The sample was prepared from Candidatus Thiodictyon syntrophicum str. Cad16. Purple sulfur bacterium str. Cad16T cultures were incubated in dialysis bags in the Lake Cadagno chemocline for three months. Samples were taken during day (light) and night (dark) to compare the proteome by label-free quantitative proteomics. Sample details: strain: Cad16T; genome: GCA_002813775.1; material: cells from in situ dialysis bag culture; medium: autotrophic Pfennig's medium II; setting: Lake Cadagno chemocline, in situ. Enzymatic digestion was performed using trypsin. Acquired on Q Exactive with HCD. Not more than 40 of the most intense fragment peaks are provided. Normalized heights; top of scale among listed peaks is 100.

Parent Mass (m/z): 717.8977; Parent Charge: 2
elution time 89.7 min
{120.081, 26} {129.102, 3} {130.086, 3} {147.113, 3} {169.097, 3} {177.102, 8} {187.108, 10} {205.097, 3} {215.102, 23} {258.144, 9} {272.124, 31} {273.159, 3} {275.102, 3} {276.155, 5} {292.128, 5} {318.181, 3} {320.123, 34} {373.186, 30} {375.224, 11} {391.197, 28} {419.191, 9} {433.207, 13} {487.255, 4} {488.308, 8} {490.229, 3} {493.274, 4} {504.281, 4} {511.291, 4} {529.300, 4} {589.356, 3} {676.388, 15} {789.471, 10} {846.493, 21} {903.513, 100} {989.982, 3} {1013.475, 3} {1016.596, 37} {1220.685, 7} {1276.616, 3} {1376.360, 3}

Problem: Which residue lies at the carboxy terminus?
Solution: K (lysine).

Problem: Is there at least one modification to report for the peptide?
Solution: No modification to report.

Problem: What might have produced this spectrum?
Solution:
#1 VDGFLGGLSTLVEK, probability 99%

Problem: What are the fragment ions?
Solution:
* 147.11 = y1 +K
* 276.16 = y2 +E
* 375.22 = y3 +V
* 488.31 = y4 +L
* 589.36 = y5 +T
* 676.39 = y6 +S
* 789.47 = y7 +L
* 846.49 = y8 +G
* 903.51 = y9 +G
* 1016.60 = y10 +L
* 1220.69 = y12 +GF
* 215.10 = b2 +VD
* 272.12 = b3 +G
* 419.19 = b4 +F
* 129.10 = y1-18
* 130.09 = y1-17
* 258.14 = y2-18
* 187.11 = a2
* 391.20 = a4
* 177.10 = GF-28 internal
* 205.10 = GF internal
* 318.18 = GFL internal
* 320.12 = DGF internal
* 433.21 = DGFL internal
* 120.08 = imm(F)

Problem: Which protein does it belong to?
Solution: Heat-shock protein (THSYN_11770, A0A2K8U7K3), residues 11 to 24.